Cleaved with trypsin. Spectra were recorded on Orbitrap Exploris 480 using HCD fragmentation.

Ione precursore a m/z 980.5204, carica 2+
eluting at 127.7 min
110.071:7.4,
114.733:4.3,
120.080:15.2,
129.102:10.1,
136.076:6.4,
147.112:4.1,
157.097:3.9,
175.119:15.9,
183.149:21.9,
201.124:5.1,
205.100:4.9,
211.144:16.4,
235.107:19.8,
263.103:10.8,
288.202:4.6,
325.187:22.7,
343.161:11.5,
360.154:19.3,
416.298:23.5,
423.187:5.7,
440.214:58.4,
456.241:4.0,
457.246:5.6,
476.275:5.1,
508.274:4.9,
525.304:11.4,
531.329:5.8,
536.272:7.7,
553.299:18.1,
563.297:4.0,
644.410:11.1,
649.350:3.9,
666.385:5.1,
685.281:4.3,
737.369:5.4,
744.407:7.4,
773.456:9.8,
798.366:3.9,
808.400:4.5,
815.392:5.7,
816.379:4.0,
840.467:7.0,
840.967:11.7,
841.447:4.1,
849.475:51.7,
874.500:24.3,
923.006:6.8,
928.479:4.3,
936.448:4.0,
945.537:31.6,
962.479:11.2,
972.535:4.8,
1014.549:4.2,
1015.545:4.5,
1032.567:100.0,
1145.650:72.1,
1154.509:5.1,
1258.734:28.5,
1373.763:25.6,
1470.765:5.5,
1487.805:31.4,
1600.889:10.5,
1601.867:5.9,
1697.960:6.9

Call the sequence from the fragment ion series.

Precursor at m/z 980.5204 and 2+, hence neutral mass 1959.026 Da.

y ladder, starting at 19.018 for water plus a proton, read from the C-terminus:
y1 175.119: +156.101 = R
y2 288.202: +113.083 = L/I
y3 416.298: +128.096 = K
y4 531.329: +115.031 = D
y5 644.410: +113.081 = L/I
y6 773.456: +129.046 = E
y7 874.500: +101.044 = T
y8 945.537: +71.037 = A
y9 1032.567: +87.030 = S
y10 1145.650: +113.083 = L/I
y11 1258.734: +113.084 = L/I
y12 1373.763: +115.029 = D
y13 1487.805: +114.042 = N
y14 1600.889: +113.084 = L/I
Delta (MH+ - last y): 359.14 = residues left unassigned

We read the b series from the N-terminus, starting from a proton (1.007):
b2 263.103: +262.096 = a gap that could be D + F, or M + M
b3 360.154: +97.051 = P
b ion 815.392: +455.238 = residues left unassigned
b ion 928.479: +113.087 = L/I

What the steps support is [262.096]PLNDLLSATELDKLR; they leave the rest open. L is written for L/I.

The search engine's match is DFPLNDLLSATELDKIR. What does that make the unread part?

262.096 = DF (calculated 262.095)
Total: 1959.031 Da calculated, 1959.026 Da from the precursor.

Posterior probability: 99%
Assignments: imm F = 120.08, y1 = 175.12, int(PL-CO) = 183.15, int(LS) = 201.12, int(PL) = 211.14, a2 = 235.11, b2 = 263.10, y2 = 288.20, int(PLN) = 325.19, int(LND) = 343.16, b3 = 360.15, y3 = 416.30, int(PLND) = 440.21, int(LNDL) = 456.24, y9-NH3^2 = 508.27, y4 = 531.33, int(PLNDL) = 553.30, y5 = 644.41, int(PLNDLL) = 666.39, b6-NH3 = 685.28, y13^2 = 744.41, y6 = 773.46, b7-NH3 = 798.37, b7 = 815.39, y15-H2O^2 = 840.47, y15-NH3^2 = 840.97, y15^2 = 849.48, y7 = 874.50, y16^2 = 923.01, b8 = 928.48, y8 = 945.54, y9-H2O = 1014.55, y9-NH3 = 1015.55, y9 = 1032.57, y10 = 1145.65, y11 = 1258.73, y12 = 1373.76, y13-NH3 = 1470.77, y13 = 1487.81, y14 = 1600.89